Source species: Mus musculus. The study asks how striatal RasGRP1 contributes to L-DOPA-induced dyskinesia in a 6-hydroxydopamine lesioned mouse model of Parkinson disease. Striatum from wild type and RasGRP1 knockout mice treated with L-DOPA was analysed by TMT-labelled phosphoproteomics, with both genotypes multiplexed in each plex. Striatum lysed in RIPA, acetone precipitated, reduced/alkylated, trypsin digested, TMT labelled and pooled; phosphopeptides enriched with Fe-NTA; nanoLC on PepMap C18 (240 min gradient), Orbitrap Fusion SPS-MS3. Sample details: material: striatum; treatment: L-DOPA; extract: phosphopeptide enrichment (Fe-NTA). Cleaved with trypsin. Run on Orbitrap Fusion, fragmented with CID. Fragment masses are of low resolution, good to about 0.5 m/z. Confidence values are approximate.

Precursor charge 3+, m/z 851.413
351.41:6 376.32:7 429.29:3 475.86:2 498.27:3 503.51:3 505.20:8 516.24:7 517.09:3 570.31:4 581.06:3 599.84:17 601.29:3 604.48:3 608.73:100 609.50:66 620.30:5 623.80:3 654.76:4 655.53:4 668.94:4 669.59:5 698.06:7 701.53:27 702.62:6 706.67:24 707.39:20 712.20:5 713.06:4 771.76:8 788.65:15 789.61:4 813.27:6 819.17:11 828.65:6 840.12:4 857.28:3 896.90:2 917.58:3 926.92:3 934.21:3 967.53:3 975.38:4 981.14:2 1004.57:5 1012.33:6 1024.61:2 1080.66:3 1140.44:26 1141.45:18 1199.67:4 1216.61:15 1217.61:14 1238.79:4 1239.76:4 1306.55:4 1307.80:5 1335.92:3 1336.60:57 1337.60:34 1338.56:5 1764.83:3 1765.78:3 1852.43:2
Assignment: (tmt)-ASLS(ph)PMDEPVPDSESPVEK(tmt), moderate, 80% or (tmt)-AS(ph)LSPMDEPVPDSESPVEK(tmt), very weak, 20%
Localization is not certain.
Observed mass: 2551.217 Da
Assigned peaks (best match):
351.41 6 y_4++
376.32 7 y_1+
429.29 3 unknown
475.86 2 unknown
498.27 3 unknown
503.51 3 unknown
505.20 8 y_2+
516.24 7 unknown
517.09 3 unknown
570.31 4 unknown
581.06 3 unknown
599.84 17 y_9-H2O++
601.29 3 unknown
604.48 3 y_3+
608.73 100 y_9++
609.50 66 unknown
620.30 5 unknown
623.80 3 unknown
654.76 4 unknown
655.53 4 unknown
668.94 4 unknown
669.59 5 unknown
698.06 7 unknown
701.53 27 y_4+
702.62 6 y_4+ 13C
706.67 24 y_11++
707.39 20 unknown
712.20 5 unknown
713.06 4 unknown
771.76 8 unknown
788.65 15 y_5+
789.61 4 y_5+ 13C
813.27 6 unknown
819.17 11 precursor-H3PO4+++
828.65 6 unknown
840.12 4 unknown
857.28 3 unknown
896.90 2 unknown
917.58 3 unknown
926.92 3 unknown
934.21 3 unknown
967.53 3 unknown
975.38 4 unknown
981.14 2 unknown
1004.57 5 y_7+
1012.33 6 unknown
1024.61 2 b_17++
1080.66 3 unknown
1140.44 26 b_8+
1141.45 18 b_8+ 13C
1199.67 4 unknown
1216.61 15 y_9+
1217.61 14 y_9+ 13C
1238.79 4 unknown
1239.76 4 unknown
1306.55 4 unknown
1307.80 5 unknown
1335.92 3 unknown
1336.60 57 b_10+
1337.60 34 b_10+ 13C
1338.56 5 unknown
1764.83 3 b_14+
1765.78 3 b_14+ 13C
1852.43 2 unknown